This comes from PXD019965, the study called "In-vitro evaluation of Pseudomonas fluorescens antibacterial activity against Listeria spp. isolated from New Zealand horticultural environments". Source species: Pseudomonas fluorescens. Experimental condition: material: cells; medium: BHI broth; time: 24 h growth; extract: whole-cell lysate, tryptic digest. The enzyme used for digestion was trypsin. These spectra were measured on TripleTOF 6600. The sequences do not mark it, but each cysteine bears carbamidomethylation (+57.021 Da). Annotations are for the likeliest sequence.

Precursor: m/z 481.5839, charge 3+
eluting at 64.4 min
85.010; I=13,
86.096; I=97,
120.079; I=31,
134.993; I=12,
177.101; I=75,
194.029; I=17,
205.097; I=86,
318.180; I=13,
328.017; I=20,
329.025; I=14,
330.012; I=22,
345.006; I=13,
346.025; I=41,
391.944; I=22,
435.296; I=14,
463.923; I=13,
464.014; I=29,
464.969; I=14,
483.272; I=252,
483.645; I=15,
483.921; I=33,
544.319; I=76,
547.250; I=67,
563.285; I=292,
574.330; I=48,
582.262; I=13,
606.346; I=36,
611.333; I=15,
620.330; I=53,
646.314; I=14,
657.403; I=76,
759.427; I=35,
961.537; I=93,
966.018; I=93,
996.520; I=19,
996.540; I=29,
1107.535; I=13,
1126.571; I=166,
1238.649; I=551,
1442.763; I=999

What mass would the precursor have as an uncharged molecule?
M = (m/z − 1.00728) × 3 = 1441.730 Da.

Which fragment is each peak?
y5 544.319 | y6 657.403 | y9 996.520 | y10^2 563.285 | y11 1238.649 | b2 205.097 | b3 318.180 | a2 177.101 | imm(L/I) 86.096 | imm(F) 120.079

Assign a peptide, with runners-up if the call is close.
GFIEDSHLNIAAR
Posterior probability: 0.99